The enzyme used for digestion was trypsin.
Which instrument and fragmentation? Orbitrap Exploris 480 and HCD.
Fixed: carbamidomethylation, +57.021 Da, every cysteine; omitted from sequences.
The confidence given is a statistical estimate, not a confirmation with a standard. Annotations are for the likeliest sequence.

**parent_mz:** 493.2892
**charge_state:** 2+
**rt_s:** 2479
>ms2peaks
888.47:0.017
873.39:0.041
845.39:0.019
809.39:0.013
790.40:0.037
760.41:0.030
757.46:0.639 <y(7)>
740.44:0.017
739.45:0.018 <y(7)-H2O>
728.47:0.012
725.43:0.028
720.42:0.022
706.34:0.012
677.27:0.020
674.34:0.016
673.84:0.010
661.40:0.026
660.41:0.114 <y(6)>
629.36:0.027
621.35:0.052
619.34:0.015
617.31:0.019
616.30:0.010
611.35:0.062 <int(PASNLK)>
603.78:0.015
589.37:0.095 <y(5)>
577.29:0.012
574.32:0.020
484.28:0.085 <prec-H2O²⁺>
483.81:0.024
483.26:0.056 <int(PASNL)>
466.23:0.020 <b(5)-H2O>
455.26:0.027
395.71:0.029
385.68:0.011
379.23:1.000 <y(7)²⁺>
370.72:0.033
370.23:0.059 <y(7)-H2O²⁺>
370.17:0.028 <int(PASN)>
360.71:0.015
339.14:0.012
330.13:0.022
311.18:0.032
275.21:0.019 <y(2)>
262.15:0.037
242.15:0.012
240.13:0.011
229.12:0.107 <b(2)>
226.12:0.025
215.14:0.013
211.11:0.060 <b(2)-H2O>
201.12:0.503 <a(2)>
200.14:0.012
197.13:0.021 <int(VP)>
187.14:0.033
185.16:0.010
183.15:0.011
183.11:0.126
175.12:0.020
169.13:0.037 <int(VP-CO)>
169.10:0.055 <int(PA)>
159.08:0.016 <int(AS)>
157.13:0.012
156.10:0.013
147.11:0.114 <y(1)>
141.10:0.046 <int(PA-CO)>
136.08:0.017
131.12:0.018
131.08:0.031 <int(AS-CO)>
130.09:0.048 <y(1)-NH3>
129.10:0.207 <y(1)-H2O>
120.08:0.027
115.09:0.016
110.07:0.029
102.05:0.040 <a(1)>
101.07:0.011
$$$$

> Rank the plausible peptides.
- EVPASNLKK: very high

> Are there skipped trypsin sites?
No cut occurred after K8, so the count is 1.

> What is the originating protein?
Small ribosomal subunit protein uS8 (rpsH, Q8A490, Bacteroides thetaiotaomicron), residues 24 to 32; it is shared, with other genes numbering 3.

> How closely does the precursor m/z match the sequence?
Compared with the calculated m/z (493.2875), the error amounts to +3.5 ppm.